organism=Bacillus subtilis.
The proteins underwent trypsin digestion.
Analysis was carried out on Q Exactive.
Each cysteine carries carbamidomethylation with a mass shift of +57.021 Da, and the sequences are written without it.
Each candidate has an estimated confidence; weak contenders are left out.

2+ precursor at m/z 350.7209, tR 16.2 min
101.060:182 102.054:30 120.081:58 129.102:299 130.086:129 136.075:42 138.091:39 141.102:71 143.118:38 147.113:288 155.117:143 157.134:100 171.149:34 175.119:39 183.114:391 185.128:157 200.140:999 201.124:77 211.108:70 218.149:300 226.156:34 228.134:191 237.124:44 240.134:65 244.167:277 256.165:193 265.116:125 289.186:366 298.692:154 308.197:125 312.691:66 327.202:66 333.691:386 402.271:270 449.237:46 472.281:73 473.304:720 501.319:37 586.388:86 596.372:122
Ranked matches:
1. NLALAAK (0.99)
Mods: none
Precursor mass error: -1.0 ppm
Protein's organism: Bacillus subtilis
Stretches of unproven order: none
Peak labels:
129.102	y1-H2O
130.086	y1-NH3
147.113	y1
157.134	int. LA-CO
185.128	int. LA
200.140	a2
201.124	y2-NH3
211.108	b2-NH3
218.149	y2
228.134	b2
256.165	int. ALA
289.186	y3
327.202	int. ALAA
402.271	y4
473.304	y5
586.388	y6